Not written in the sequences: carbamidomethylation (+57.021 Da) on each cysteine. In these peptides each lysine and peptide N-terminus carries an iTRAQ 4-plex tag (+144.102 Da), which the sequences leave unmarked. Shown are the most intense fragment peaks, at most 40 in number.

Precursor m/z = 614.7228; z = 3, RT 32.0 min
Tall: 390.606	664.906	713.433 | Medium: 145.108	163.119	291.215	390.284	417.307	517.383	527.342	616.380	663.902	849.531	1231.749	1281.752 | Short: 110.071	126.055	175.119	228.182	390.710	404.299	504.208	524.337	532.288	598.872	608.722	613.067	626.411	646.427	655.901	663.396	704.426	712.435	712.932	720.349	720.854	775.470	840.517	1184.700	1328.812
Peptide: KPPPSKEELLK, 0.99
Modified residues: only the fixed ones
Molecular formula: C74[13C]12H148N18[15N]4O21
Matched intensity: 59%
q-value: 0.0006
Protein match: Eukaryotic translation initiation factor 4 gamma 2 (EIF4G2, P78344)
Position in protein: 536-546
Assigned peaks:
m/z 713.433: y_10 2+
m/z 664.906: y_9 2+
m/z 616.380: y_8 2+
m/z 417.307: b_1
m/z 291.215: y_1
m/z 145.108: whole tag
m/z 1231.749: y_8
m/z 517.383: y_3
m/z 663.902: b_8 2+ 13C
m/z 646.427: y_4
m/z 663.396: b_8 2+
m/z 775.470: y_5
m/z 404.299: y_2
m/z 608.722: parent-H2O 3+
m/z 704.426: y_10-H2O 2+
m/z 1328.812: y_9
m/z 524.337: y_6 2+
m/z 598.872: b_7 2+
m/z 655.901: y_9-H2O 2+

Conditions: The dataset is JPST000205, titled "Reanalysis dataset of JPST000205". The sample comes from Homo sapiens. Sample conditions: strain: HCT116; material: cells; health: colorectal cancer; itraq mix: metastatic clone (116, 117) vs non-metastatic parent clone (114, 115). The peptides come from proteins digested with trypsin. For these measurements the instrument was LTQ Orbitrap Velos.